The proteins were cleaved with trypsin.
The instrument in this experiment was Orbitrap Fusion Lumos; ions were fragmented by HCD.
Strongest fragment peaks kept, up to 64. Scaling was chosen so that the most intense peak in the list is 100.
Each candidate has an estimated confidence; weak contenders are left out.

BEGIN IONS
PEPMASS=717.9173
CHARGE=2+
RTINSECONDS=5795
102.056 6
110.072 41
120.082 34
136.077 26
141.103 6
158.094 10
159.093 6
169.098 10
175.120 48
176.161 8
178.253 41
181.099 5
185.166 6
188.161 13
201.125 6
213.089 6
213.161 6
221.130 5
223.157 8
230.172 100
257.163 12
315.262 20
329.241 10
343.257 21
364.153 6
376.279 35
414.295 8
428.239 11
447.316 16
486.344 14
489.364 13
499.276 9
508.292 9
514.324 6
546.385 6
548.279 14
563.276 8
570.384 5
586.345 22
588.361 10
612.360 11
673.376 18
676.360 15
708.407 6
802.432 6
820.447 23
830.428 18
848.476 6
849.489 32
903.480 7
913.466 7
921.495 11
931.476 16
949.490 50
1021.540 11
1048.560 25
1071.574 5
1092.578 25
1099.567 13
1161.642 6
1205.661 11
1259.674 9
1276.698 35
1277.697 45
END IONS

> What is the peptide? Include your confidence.
[TMT6plex]-LAGDSFQ[Deamidated]VIVR, 99%

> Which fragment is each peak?
120.08	imm F
158.09	y1-NH3
175.12	y1
230.17	tag ion
257.16	y2-NH3
315.26	a1
343.26	b1
364.15	internal SFQ[Deamidated]
414.30	b2
486.34	y4
586.35	b4
673.38	b5
802.43	b6-H2O
820.45	b6
849.49	y7
921.50	a7
931.48	b7-H2O
949.49	b7
1021.54	y9
1048.56	b8
1092.58	y10
1161.64	b9

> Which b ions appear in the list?
b1, b2, b4, b5, b6, b7, b8 and b9.

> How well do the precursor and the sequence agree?
Theoretical m/z 717.9113; mass error +8.3 ppm.